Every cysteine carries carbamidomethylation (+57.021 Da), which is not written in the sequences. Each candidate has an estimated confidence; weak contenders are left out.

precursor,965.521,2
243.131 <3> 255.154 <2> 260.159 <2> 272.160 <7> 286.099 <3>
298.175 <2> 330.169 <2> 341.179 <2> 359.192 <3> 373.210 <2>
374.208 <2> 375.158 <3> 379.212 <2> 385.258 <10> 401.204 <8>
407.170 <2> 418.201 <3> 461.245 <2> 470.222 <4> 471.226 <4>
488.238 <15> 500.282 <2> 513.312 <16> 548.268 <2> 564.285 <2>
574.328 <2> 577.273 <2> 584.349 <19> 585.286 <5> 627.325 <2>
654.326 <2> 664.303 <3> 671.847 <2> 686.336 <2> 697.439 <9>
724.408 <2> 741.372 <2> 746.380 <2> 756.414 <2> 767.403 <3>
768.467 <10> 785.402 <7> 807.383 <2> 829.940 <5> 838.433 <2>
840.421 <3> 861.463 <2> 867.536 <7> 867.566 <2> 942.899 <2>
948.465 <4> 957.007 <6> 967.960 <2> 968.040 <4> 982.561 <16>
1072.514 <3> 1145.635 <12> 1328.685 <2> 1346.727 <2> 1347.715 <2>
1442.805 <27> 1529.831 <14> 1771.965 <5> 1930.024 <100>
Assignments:
* 243.131 = internal LE
* 272.160 = b3
* 298.175 = internal PSL
* 373.210 = a4
* 385.258 = y3
* 401.204 = b4
* 470.222 = b5-H2O
* 488.238 = b5
* 513.312 = y4
* 584.349 = y5
* 585.286 = b6
* 697.439 = y6
* 756.414 = y14-H2O²⁺
* 767.403 = b8-H2O
* 768.467 = y7
* 785.402 = b8
* 829.940 = y15²⁺
* 867.536 = y8
* 948.465 = b9
* 957.007 = precursor-NH3²⁺
* 982.561 = y9
* 1145.635 = y10
* 1328.685 = b13-H2O
* 1442.805 = y13
* 1529.831 = y14
* 1771.965 = y16
* 1930.024 = precursor
Assignment: SALESPSLYDVAIAQLPR
Probability: 0.99
Lower-ranked matches: nothing close
Formula: C86H140N22O28 | Calculated monoisotopic mass: 1929.0207 Da | Share of listed intensity explained: 79% | Cleavages seen: 13 of 17 | From protein: Tryptophan 2,3-dioxygenase (kynA, Q9A4E8) | Position in protein: 142-159 | Protein's organism: Caulobacter vibrioides | Order not shown by the fragments: S1-A2, S7-L8, L16-R18

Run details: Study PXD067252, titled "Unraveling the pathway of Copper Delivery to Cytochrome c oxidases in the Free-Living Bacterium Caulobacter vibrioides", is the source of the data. The specimen is from Caulobacter vibrioides NA1000. Sample details: strain: NA1000; material: whole cells. Cleavage enzyme: trypsin. Measured on timsTOF Pro.